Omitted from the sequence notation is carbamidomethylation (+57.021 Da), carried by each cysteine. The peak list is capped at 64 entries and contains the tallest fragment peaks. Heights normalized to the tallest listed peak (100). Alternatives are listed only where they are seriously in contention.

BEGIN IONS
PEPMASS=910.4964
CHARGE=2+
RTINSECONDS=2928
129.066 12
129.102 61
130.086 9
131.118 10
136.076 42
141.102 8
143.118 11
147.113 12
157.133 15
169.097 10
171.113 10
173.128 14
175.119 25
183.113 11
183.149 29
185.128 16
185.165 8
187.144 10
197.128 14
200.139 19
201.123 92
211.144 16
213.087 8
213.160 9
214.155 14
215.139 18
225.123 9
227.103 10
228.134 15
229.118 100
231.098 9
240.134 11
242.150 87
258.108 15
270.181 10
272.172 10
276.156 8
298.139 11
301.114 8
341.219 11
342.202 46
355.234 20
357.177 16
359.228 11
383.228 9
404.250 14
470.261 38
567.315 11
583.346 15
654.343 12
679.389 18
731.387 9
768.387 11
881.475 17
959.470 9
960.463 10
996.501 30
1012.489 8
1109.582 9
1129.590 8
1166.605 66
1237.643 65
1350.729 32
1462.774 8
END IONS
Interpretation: DILQLAGIDLNSYKEK (prob. 0.99)
PTMs: none
Chemical formula: C81H134N20O27
Monoisotopic mass: 1818.9727 Da
Bond coverage: 14 of 15
Protein match: protein-glutamate O-methyltransferase (cheR, C7GDH8)
Protein positions: 13-28
Species: Roseburia intestinalis
Fragment matches: [(129.066, "internal-AG"), (129.102, "y1-H2O"), (130.086, "y1-NH3"), (136.076, "Y immonium"), (143.118, "internal-GI-CO"), (147.113, "y1"), (157.133, "internal-LA-CO"), (171.113, "internal-GI"), (185.128, "internal-LA"), (200.139, "internal-LN-CO"), (201.123, "a2"), (214.155, "internal-LQ-CO"), (228.134, "internal-LN"), (229.118, "b2"), (242.150, "internal-LQ"), (276.156, "y2"), (342.202, "b3"), (355.234, "internal-ILQ"), (357.177, "internal-AGID"), (404.250, "y3"), (470.261, "b4"), (567.315, "y4"), (583.346, "b5"), (654.343, "y5"), (731.387, "y13-NH3²⁺"), (768.387, "y6"), (881.475, "y7"), (996.501, "y8"), (1109.582, "y9"), (1166.605, "y10"), (1237.643, "y11"), (1350.729, "y12")]

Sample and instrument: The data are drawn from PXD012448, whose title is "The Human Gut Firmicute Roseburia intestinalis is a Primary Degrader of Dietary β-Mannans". Biological source: Roseburia intestinalis L1-82. Conditions of this sample: strain: L1-82; genome: PRJNA30005; medium: YCFA with 0.5% glucose; time: mid-exponential phase. The sample was digested using trypsin. Instrument: Q Exactive; fragmentation: HCD.